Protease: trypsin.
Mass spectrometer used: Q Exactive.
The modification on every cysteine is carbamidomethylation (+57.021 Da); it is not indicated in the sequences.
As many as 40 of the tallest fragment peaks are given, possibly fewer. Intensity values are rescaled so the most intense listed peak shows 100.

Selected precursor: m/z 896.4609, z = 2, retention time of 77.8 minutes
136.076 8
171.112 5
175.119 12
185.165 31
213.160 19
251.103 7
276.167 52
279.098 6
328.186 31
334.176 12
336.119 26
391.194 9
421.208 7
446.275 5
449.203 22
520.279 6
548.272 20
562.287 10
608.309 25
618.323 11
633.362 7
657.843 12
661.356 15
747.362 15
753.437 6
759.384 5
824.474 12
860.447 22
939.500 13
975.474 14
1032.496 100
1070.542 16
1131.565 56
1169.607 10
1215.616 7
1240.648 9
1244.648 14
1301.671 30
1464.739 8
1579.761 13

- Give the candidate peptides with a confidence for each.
  1. LVDYGLVGDIEQVDTR (very strong, 99%)

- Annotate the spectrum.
  y1 at 175.119 | y2 at 276.167 | y3 at 391.194 | y5 at 618.323 | y6 at 747.362 | y7 at 860.447 | y8 at 975.474 | y9 at 1032.496 | y10 at 1131.565 | y11 at 1244.648 | y12 at 1301.671 | y13 at 1464.739 | y14 at 1579.761 | b2 at 213.160 | b3 at 328.186 | b5 at 548.272 | b6 at 661.356 | a2 at 185.165 | a5 at 520.279 | a6 at 633.362 | internal-GL at 171.112 | internal-DY-CO at 251.103 | internal-DY at 279.098 | internal-YGL at 334.176 | internal-DYG at 336.119 | internal-DYGL at 449.203 | imm. Y at 136.076

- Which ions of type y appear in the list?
  y1, y2, y3, y5, y6, y7, y8, y9, y10, y11, y12, y13 and y14.